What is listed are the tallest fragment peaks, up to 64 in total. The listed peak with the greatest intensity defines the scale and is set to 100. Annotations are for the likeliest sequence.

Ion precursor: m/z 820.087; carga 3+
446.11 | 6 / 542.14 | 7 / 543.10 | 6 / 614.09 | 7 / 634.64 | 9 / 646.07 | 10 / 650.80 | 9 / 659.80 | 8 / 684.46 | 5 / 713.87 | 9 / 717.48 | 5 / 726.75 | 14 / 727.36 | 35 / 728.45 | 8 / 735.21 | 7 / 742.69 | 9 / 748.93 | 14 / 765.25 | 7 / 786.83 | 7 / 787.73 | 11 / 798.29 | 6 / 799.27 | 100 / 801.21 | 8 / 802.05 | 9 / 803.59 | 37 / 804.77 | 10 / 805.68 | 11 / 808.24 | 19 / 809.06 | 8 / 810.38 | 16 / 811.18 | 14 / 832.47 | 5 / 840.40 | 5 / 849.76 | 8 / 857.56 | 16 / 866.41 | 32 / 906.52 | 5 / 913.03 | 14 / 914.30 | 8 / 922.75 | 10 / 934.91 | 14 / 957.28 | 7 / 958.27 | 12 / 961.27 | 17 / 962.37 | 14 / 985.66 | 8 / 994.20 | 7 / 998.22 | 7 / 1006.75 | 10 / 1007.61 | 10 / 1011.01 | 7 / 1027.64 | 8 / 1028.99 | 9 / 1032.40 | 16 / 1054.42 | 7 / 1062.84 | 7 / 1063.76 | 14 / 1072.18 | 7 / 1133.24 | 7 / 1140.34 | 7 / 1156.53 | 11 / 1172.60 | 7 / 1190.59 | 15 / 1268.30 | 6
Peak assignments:
446.11: y4+
646.07: y6+
717.48: y7+
832.47: y8+
961.27: y9+
1032.40: y10+
1190.59: y12+
659.80: y13++
866.41: y17++
922.75: y18++
958.27: y19++
994.20: y20++
614.09: b6+
727.36: b7+
1140.34: b11+
634.64: b12++
713.87: b14++
957.28: b19++
1006.75: b20++
1063.76: b21++
1156.53: b23++
728.45: b7+ isotope
Matches:
* DDKIAAIGQDLQGTAEDATVIDAK	0.99
Bonds covered: 15 of 23; Source protein: Dihydroorotase (pyrC, A0A2T5IL28); Order taken from the database: D1-I4, G8-L11, G13-T14, D22-A23

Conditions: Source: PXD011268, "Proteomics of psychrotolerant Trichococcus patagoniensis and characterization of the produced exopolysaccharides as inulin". The sample was obtained from Trichococcus patagoniensis. Sample conditions: strain: DSM 18806T; material: cells; treatment: growth at 0 °C; extract: French press lysate, in-gel tryptic digest; fraction: gel slice c. Digestion: trypsin. Setup: LTQ Orbitrap, CID. MS2 resolution: low (0.5 m/z tolerance).